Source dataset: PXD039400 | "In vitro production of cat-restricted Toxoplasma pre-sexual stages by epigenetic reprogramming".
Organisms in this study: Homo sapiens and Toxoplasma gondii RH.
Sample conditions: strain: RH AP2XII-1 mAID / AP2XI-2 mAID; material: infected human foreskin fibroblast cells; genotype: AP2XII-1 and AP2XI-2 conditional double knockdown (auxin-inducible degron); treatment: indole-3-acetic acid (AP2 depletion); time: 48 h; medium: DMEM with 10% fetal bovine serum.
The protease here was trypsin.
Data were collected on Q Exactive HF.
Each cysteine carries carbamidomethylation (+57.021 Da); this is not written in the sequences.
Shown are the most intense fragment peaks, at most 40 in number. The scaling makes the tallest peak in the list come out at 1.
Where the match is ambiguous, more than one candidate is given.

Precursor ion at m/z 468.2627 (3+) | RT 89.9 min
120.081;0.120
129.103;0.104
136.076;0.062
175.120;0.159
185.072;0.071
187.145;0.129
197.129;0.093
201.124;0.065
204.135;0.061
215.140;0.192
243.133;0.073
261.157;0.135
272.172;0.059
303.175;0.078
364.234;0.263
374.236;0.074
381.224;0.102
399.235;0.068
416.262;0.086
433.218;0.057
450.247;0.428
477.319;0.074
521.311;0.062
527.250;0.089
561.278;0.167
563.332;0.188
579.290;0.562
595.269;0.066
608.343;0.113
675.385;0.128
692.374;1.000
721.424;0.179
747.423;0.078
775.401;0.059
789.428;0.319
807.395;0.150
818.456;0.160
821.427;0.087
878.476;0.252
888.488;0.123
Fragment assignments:
204.135  y2
261.157  y3
374.236  y4
675.385  y7
789.428  y8
888.488  y9
129.103  y1-H2O
Sequence: SAIDKVNGMLIGGK
Confidence: probable
Could also be: nothing close
Modified residues: none
Formula: C60H107N17O19S
Calculated monoisotopic mass: 1401.7650 Da
Precursor error: +0.9 ppm
Backbone bonds with an ion: 6 of 13
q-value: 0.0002
Protein match: Polyadenylate-binding protein (BN1205_065695, A0A125YFB9)
Protein positions: 226-239
Precursor neutral mass: 1401.766 Da
Residues the ladder does not order: S1-K5, G8-L10, G13-K14